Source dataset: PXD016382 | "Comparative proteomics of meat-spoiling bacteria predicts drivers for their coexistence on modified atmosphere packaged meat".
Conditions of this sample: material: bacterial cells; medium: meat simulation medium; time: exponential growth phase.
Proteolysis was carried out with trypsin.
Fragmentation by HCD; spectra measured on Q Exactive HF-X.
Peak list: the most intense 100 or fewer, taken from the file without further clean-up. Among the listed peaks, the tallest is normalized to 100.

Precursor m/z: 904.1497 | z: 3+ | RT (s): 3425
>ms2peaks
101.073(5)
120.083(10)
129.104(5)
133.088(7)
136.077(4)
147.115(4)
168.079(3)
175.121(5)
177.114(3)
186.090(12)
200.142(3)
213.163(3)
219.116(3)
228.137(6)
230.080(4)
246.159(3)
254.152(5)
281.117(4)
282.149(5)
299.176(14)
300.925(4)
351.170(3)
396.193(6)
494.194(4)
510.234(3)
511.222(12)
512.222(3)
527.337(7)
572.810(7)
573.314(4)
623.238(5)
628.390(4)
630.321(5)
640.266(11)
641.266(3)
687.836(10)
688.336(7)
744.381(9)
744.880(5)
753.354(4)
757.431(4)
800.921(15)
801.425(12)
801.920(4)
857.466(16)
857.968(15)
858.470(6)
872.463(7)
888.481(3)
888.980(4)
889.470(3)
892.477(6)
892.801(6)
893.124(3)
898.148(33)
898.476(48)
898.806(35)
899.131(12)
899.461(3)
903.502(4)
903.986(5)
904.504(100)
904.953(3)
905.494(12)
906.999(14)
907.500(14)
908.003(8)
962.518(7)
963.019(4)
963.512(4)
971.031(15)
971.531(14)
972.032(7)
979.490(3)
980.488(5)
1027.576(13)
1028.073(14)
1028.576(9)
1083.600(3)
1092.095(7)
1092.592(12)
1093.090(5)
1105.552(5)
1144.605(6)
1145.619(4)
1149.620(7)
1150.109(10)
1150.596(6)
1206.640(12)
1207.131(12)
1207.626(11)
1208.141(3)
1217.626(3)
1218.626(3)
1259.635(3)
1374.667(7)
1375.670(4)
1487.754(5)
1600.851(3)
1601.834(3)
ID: QGINDELQVILIDDGSKDETPAIAR
Reliability: 99%
PTMs: none | Molecular formula: C115H192N32O43 | Backbone bonds with an ion: 19 of 24 | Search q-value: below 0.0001 | Protein match: Bifunctional glycosyltransferase family 2 protein/CDP-glycerol:glycerophosphate glycerophosphotransferase (KIJ07_03210, A0ABS7V2Z5) | Location: 52-76 | Precursor neutral mass: 2709.427 Da | Order taken from the database: Q1-G2, G15-K17, P21-I23
Identified fragments: a1+ (101.073); b2-H2O+ (168.079); y1+ (175.121); b2+ (186.090); internal IN-CO (200.142); internal VI (213.163); internal IN (228.137); internal ND (230.080); y2+ (246.159); b3-NH3+ (282.149); b3+ (299.176); b4-NH3+ (396.193); b5-H2O+ (510.234); b5-NH3+ (511.222); b5-NH3+ 13C (512.222); y5+ (527.337); y11++ (572.810); y11++ 13C (573.314); y6+ (628.390); y12++ (630.321); b6-NH3+ (640.266); b6-NH3+ 13C (641.266); y13++ (687.836); y13++ 13C (688.336); y14++ (744.381); y14++ 13C (744.880); b7-NH3+ (753.354); y7+ (757.431); y15++ (800.921); y15++ 13C (801.425); y15++ 13C2 (801.920); y16++ (857.466); y16++ 13C (857.968); y16++ 13C2 (858.470); y8+ (872.463); parent-H2O+++ (898.148); parent-H2O+++ 13C (898.476); parent-H2O+++ 13C2 (898.806); y17++ (906.999); y17++ 13C (907.500); y17++ 13C2 (908.003); y18-NH3++ (962.518); y18-NH3++ 13C (963.019); y18++ (971.031); y18++ 13C (971.531); y18++ 13C2 (972.032); b9-H2O+ (979.490); b9-NH3+ (980.488); y19++ (1027.576); y19++ 13C (1028.073); y19++ 13C2 (1028.576); y20++ (1092.095); b10-H2O+ (1092.592); y11+ (1144.605); y21++ (1149.620); y22++ (1206.640); y22++ 13C (1207.131); y22++ 13C2 (1207.626); y12+ (1259.635); y13+ (1374.667); y13+ 13C (1375.670); y14+ (1487.754); y15+ (1600.851)